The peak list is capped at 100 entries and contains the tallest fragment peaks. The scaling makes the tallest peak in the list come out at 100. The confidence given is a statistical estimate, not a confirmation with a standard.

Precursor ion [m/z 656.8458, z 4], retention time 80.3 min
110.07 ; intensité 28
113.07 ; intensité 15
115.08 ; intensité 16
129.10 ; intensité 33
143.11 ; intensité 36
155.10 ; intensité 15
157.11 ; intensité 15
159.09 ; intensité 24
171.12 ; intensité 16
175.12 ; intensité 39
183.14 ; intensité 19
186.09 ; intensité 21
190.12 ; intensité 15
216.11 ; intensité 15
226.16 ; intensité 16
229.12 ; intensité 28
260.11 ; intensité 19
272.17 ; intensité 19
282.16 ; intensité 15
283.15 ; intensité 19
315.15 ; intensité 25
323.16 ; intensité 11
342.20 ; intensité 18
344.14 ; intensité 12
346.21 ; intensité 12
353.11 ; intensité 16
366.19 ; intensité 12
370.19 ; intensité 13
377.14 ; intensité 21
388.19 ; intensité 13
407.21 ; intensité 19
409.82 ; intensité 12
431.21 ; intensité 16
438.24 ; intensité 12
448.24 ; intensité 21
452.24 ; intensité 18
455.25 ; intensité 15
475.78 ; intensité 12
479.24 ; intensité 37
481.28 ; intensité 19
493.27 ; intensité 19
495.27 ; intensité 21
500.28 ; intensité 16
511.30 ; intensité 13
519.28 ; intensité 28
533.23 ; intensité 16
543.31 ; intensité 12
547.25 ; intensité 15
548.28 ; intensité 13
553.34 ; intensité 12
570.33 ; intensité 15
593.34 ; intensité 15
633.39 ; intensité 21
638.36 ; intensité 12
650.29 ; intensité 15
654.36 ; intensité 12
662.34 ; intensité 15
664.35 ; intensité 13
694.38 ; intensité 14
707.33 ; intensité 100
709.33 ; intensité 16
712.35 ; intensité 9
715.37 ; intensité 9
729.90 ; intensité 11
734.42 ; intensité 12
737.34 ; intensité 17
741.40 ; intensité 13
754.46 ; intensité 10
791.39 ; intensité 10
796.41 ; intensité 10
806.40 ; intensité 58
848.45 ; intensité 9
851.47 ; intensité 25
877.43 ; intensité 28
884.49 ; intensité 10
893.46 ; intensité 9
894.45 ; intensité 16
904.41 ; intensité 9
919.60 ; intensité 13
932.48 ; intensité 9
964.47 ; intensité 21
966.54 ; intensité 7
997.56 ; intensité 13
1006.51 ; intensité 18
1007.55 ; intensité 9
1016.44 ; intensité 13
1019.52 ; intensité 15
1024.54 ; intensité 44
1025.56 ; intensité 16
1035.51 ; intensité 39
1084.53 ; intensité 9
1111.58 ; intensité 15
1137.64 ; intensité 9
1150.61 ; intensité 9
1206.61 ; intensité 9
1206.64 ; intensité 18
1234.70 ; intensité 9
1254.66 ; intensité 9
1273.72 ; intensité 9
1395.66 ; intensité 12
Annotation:
y1 +R: 175.12
y4 +MAA: 448.24
y5 +A: 519.28
y7 +GM: 707.33
y8 +V: 806.40
y9 +A: 877.43
y10 +S: 964.47
y11 +A: 1035.51
b10: 1024.54
b12 +PL: 1234.70
y4-NH3: 431.21
y4-NH3 2+: 216.11
b4-NH3: 407.21
b8-H2O: 848.45
b10-H2O: 1006.51
b15-H2O 2+: 729.90
internal VEI: 342.20
Imm-H: 110.07
Plausible peptides: {"HTKGVEITTGPLGQGLASAVGMAMAAR": "strong, 90%"}
PTMs: none
Chemical formula: C111H190N34O35S2
Precursor error: -1.3 ppm
Cleavages seen: 10 of 26
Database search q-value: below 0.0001
From protein: Transketolase (Cgl1574, Q8NQ65)
Taxon: Corynebacterium glutamicum
Observed mass: 2623.354 Da
Order taken from the database: H1-G10, P11-L12, G13-L16, G21-M22, M24-A26

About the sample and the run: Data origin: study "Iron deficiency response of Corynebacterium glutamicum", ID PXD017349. The sample material stems from Corynebacterium glutamicum ATCC 13032. Sample conditions: strain: ATCC 13032; genotype: wild type; material: cells; medium: glucose minimal medium; time: late exponential phase; treatment: regular iron; dose: 36 µM iron. Enzyme used for proteolysis: trypsin. Tandem mass spectra were obtained on TripleTOF 6600.